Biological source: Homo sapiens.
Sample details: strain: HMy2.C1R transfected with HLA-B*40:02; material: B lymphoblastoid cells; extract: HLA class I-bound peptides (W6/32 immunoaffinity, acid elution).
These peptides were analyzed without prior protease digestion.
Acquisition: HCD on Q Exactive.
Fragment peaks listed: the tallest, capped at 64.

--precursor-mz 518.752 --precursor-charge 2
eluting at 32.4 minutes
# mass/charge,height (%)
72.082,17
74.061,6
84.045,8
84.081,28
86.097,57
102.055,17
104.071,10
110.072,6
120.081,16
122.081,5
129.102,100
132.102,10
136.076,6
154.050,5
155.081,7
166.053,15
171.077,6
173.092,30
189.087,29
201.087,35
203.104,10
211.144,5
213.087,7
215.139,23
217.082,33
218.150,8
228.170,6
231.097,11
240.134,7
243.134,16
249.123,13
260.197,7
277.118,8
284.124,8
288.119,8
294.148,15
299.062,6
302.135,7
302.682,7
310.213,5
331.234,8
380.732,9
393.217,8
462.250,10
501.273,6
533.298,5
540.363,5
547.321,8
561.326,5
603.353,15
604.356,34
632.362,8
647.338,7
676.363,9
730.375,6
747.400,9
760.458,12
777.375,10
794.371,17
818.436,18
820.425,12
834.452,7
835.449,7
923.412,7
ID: LEM[Oxidation]NSDLKA (firm)
Modifications: oxidation on M3
Explained intensity: 24%
Backbone bonds with an ion: 6 of 8
Protein match: Small ribosomal subunit protein eS7 (RPS7, P62081)
Observed mass: 1035.489 Da
Residues the ladder does not order: S5-D6, K8-A9
Identified fragments: 86.10 imm. L/I, 84.08 imm. K-NH3, 215.14 a2, 102.06 imm. E, 794.37 y7, 243.13 b2, 218.15 y2, 84.05 imm. E-H2O, 331.23 y3, 923.41 y8, 647.34 y6, 730.38 y7-CH4SO, 533.30 y5